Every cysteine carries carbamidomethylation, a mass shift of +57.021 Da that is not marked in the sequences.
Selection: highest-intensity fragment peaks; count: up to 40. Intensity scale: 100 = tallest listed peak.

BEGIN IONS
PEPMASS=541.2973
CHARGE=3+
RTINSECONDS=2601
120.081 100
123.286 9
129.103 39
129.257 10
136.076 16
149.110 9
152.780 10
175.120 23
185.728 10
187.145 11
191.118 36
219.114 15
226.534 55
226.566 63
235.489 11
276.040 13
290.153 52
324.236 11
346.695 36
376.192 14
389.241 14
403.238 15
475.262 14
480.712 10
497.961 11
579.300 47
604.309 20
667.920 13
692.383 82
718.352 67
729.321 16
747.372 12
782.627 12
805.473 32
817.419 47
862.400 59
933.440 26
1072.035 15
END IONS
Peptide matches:
1) HRGIDIIVNEVSNR	99%
Mods: none | Formula: C68H116N24O22 | Monoisotopic mass: 1620.8696 Da | Share of listed intensity explained: 42% | Bond coverage: 8 of 13 | Neutral mass: 1620.870 Da | Residues the ladder does not order: H1-D5, S12-N13
Ion assignments: 175.120: y1, 290.153: b5++, 346.695: b6++, 376.192: y3, 403.238: b7++, 475.262: y4, 579.300: b5, 604.309: y5, 692.383: b6, 718.352: y6, 805.473: b7, 817.419: y7

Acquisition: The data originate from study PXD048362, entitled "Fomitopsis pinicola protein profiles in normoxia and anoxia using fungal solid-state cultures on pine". The sample was obtained from Fomitopsis pinicola. Shotgun proteomics compared the brown-rot fungus Fomitopsis pinicola grown in solid-state culture on pine wood under normoxia (air) and anoxia (nitrogen). The aim was to characterise the molecular changes, including wood-degrading enzymes, induced by each atmosphere. Digest: trypsin. Mass spectrometer: Orbitrap Exploris 480.